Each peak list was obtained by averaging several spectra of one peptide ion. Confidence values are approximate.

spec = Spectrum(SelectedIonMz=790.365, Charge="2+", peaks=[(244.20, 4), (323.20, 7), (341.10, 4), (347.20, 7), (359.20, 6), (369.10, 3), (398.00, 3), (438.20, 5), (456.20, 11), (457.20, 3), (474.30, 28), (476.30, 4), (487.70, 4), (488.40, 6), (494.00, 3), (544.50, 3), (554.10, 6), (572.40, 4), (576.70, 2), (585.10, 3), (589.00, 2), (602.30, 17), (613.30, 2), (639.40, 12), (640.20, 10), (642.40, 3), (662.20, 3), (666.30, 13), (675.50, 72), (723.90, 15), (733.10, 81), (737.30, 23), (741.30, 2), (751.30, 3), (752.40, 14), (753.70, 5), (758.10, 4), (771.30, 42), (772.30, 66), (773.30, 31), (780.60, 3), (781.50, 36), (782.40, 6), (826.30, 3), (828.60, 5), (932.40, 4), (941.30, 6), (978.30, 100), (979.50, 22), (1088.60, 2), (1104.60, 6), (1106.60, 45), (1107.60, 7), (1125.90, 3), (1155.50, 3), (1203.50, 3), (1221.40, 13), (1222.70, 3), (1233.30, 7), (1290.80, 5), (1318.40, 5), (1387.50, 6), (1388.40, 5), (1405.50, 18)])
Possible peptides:
#1 DDKDKPELYEGDR 99%
PTMs: none; Theoretical neutral mass: 1578.7162 Da; Explained intensity: 64%; Backbone bonds with an ion: 11 of 12; Protein: Protein disulfide-isomerase C17H9.14c (SPAC17H9.14c, O13811); Residues: 224-236; Protein's organism: Schizosaccharomyces pombe
Identified fragments: 341.10 (b3-H2O); 347.20 (y3); 359.20 (b3); 456.20 (b4-H2O); 474.30 (b4); 476.30 (y4); 602.30 (b5); 639.40 (y5); 666.30 (y11-H2O 2+); 675.50 (y11 2+); 723.90 (y12-H2O 2+); 733.10 (y12 2+); 752.40 (y6); 781.50 (parent-H2O 2+); 828.60 (b7); 941.30 (b8); 978.30 (y8); 1088.60 (y9-H2O); 1104.60 (b9); 1106.60 (y9); 1107.60 (y9 iso1); 1203.50 (y10-H2O); 1221.40 (y10); 1290.80 (b11); 1387.50 (b12-H2O); 1388.40 (b12-H2O iso1); 1405.50 (b12)

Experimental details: This one is from Schizosaccharomyces pombe. Precursor fragmentation: CID. Expect fragment mass errors of up to 0.5 m/z.